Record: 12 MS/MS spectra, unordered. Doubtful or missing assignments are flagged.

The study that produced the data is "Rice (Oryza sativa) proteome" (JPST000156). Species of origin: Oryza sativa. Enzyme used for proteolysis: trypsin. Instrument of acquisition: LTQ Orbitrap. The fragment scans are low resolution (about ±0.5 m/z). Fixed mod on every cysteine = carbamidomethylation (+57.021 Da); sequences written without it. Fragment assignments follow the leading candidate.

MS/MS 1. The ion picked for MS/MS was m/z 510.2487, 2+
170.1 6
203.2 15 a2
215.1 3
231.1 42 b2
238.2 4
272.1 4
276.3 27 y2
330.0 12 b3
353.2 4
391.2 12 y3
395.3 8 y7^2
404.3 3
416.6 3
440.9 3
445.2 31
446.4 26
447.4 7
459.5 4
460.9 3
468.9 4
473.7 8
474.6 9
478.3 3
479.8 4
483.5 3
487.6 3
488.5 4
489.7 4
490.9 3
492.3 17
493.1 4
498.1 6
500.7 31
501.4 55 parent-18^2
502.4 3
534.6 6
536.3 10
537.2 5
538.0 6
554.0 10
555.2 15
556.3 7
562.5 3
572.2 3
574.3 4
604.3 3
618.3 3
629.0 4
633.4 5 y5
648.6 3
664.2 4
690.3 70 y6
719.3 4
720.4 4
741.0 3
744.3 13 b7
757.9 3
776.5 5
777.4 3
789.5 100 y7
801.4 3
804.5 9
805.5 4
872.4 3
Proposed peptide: TEVGEIDTR (0.80)

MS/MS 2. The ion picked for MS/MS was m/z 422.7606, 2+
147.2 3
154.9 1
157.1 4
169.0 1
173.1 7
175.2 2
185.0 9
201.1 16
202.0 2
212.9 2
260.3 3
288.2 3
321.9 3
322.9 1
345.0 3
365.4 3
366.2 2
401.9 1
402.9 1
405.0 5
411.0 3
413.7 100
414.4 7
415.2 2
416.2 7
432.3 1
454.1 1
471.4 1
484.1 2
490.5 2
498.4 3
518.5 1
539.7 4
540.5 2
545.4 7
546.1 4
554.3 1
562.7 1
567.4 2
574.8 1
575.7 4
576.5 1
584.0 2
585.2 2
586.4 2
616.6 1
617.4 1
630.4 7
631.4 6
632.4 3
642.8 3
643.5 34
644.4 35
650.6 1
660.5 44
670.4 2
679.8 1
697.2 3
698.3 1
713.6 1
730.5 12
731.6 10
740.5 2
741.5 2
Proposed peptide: none found

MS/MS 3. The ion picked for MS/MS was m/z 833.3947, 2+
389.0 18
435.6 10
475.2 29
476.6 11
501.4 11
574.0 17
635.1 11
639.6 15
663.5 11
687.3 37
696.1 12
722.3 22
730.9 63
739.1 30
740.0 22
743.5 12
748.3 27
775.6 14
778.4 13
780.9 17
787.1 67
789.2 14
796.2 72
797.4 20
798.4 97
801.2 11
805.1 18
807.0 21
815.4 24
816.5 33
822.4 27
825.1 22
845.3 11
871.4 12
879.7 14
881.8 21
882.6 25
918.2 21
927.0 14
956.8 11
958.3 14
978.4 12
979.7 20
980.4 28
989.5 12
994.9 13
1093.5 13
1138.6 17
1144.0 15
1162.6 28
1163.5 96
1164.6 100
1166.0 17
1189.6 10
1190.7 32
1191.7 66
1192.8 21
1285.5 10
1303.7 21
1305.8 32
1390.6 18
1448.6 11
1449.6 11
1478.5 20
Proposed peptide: no reliable match

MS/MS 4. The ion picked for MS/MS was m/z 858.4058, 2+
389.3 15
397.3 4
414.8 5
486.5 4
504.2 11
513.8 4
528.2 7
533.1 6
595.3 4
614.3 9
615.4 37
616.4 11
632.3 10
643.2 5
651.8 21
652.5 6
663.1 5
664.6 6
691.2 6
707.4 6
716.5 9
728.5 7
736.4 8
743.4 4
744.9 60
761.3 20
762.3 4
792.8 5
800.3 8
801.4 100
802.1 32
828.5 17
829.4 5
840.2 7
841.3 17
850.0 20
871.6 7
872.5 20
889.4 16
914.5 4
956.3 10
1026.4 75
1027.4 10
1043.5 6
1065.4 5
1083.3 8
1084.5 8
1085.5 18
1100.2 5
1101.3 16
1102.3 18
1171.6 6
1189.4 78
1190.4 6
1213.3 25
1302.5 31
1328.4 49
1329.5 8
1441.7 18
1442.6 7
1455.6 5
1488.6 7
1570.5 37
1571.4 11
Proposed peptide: no peptide assigned

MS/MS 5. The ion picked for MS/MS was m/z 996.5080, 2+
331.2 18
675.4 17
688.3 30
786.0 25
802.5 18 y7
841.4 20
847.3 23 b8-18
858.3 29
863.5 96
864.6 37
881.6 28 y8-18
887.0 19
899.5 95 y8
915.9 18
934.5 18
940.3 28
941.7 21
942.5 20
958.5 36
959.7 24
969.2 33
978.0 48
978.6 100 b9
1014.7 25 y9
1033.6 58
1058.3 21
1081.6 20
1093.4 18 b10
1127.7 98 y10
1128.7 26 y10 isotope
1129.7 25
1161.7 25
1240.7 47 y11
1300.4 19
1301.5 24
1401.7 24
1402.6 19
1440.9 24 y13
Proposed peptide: ESYGDSIIIDPWGTVIAR (0.90)

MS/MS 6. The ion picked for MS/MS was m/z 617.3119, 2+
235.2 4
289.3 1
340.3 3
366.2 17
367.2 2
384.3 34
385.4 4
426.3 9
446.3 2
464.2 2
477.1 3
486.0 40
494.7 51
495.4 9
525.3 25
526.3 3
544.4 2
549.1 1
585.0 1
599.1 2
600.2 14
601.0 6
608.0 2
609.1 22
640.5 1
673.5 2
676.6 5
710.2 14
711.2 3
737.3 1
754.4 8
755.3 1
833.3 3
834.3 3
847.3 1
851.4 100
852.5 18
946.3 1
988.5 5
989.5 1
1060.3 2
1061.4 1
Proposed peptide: no reliable match

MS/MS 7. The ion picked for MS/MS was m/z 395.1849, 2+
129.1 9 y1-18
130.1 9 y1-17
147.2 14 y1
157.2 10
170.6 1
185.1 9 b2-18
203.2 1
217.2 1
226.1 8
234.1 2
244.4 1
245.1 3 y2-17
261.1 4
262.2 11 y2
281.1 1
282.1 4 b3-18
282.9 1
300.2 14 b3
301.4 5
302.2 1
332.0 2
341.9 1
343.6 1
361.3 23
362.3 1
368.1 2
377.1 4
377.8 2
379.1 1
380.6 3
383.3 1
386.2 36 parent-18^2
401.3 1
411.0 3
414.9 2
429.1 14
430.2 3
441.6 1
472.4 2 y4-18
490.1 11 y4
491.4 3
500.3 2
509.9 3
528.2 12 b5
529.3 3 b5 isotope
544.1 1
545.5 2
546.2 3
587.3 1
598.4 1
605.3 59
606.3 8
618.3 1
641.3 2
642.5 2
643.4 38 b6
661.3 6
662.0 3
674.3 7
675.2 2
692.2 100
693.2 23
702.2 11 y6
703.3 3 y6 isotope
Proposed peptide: SDPDLDK (0.65); alternatively MAPPMDK (0.15); alternatively SPDDLDK (0.05)

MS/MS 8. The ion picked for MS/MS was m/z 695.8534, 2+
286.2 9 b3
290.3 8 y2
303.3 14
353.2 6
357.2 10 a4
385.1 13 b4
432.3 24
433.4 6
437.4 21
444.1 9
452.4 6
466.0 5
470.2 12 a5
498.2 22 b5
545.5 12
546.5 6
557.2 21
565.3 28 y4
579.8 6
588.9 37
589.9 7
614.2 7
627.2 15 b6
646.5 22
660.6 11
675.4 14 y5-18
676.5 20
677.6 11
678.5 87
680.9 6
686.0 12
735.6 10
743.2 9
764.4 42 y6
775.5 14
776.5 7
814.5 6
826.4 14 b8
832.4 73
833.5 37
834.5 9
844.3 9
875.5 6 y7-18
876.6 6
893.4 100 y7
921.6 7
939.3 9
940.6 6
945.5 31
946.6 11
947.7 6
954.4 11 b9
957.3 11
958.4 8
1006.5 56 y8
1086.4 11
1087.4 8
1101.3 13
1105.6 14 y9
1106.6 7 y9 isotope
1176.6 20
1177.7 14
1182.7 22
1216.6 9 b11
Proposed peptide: LGDVIEAQQFDR (0.95)

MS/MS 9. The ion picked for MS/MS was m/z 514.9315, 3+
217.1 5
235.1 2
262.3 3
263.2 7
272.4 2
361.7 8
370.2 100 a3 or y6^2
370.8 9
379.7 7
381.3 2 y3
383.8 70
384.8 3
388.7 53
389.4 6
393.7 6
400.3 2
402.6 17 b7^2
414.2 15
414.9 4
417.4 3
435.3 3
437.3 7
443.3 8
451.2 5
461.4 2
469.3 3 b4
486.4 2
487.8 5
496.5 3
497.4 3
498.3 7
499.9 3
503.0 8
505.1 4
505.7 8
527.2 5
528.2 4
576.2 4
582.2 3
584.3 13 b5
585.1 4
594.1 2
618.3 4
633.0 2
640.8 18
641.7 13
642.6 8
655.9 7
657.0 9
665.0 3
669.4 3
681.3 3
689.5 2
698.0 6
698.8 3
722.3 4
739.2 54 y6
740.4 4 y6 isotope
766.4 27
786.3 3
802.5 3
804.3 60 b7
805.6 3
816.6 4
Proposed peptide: FLHADGYPNFYAK (0.98)

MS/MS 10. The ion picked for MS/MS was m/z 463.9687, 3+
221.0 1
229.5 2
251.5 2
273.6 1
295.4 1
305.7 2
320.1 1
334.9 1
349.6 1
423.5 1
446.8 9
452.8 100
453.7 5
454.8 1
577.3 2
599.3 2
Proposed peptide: no confident match

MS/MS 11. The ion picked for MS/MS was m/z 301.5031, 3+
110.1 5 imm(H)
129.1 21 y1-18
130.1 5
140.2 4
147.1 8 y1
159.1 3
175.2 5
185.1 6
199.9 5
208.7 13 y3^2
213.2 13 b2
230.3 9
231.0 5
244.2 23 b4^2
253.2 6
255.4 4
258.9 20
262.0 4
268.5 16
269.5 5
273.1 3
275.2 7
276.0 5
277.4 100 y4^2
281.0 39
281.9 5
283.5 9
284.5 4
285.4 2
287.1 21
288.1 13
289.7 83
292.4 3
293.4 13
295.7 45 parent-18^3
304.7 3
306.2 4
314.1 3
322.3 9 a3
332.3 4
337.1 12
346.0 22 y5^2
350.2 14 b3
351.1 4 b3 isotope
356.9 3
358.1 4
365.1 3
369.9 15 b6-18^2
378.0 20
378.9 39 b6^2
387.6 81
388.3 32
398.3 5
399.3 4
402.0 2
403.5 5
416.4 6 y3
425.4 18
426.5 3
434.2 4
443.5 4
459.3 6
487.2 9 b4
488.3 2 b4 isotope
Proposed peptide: [Gln->pyro-Glu]-QTHHLRK (0.40)

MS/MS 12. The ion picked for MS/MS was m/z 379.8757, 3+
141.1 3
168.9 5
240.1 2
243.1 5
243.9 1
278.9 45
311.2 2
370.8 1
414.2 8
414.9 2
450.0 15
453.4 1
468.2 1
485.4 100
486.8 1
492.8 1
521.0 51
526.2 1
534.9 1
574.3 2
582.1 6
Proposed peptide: unknown